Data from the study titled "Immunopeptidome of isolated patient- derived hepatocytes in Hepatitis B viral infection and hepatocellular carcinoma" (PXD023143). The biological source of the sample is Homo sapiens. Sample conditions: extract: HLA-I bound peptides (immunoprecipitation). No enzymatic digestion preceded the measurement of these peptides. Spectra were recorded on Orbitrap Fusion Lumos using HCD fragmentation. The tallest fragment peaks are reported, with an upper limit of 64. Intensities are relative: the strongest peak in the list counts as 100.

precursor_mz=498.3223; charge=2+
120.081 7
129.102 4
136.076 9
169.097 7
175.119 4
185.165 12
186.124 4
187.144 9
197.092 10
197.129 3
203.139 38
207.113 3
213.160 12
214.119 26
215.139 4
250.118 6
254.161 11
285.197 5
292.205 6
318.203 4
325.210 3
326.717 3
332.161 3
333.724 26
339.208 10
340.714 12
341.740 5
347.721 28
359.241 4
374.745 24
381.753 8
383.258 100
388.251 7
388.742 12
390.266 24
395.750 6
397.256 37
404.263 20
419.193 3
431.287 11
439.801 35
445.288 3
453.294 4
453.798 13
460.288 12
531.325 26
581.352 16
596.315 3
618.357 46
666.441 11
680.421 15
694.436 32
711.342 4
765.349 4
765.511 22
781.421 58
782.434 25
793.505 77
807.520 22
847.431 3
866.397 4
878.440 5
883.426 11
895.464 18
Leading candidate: RPKAQLVLA (prob. 99%)
Modified residues: none; Precursor mass error: +1.3 ppm; Explained intensity: 32%; Protein match: Inverted formin-2 (INF2, Q27J81); Protein positions: 735-743; Taxon: Homo sapiens; Precursor neutral mass: 994.630 Da; Order taken from the database: R1-P2, K3-A4
Peak assignments:
ion	m/z
y2	203.14
b2	254.16
b6-NH3++	339.21
b6++	347.72
b7-H2O++	388.25
b7-NH3++	388.74
b7++	397.26
b8-NH3++	445.29
b4	453.29
b8++	453.80
b5	581.35
a6	666.44
b6	694.44
a7	765.51
b7	793.51